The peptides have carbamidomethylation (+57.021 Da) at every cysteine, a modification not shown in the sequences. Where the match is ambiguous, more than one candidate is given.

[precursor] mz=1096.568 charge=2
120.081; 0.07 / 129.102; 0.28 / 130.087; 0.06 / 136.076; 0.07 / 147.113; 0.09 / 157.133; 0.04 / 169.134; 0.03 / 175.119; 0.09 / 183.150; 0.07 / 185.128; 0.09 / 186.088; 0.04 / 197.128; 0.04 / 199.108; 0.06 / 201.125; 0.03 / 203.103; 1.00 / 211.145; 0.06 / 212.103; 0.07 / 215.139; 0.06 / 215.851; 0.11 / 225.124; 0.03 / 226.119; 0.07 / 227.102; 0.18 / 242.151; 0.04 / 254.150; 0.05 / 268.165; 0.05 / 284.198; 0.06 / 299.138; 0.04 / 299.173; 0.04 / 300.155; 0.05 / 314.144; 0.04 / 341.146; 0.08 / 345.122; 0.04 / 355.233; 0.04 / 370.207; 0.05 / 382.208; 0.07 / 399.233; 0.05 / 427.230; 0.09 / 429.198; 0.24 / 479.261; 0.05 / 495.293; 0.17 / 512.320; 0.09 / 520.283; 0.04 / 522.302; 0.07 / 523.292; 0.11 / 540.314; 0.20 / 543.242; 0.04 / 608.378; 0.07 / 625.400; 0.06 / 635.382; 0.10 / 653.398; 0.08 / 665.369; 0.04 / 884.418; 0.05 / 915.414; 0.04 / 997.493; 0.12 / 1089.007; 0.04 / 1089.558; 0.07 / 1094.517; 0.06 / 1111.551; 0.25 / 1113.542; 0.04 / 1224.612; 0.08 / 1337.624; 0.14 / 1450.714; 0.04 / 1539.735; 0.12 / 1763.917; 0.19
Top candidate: LAGQGILPVWKEEDLNPEPS - high
Mods: none; Chemical formula: C99H154N24O32; Backbone bonds with an ion: 9 of 19; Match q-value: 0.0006; Protein: Uncharacterized protein (LOC100846045, I1GSG7); Protein positions: 195-214; Species: Brachypodium distachyon; Neutral mass: 2191.121 Da; Residues the ladder does not order: L1-A2, P8-L15, P17-E18, P19-S20
Fragment annotation: y2 203.103; y4 429.198; b6 540.314; int PE 227.102; y13 1539.735; b6-NH3 523.292; b7-H2O 635.382; b5 427.230; a6 512.320; b2 185.128; b7 653.398; int NPE 341.146; int NP 212.103; b6-H2O 522.302; int LP-CO 183.150; int LP 211.145; a7 625.400; int PE-CO 199.108; int GIL 284.198; a5 399.233; b4 370.207; int AGQG 314.144; int PV 197.128; y5 543.242; int GQ 186.088; int QGI 299.173; a2 157.133; b3 242.151; int PV-CO 169.134

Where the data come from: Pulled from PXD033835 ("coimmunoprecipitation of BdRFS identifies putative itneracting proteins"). The sample originates from Brachypodium distachyon. The sample: material: leaf; health: healthy; extract: co-immunoprecipitation eluate, in-gel trypsin digest. The digesting enzyme was trypsin. The instrument in this experiment was Q Exactive HF. Note that fragments of known charge are reported as if singly charged.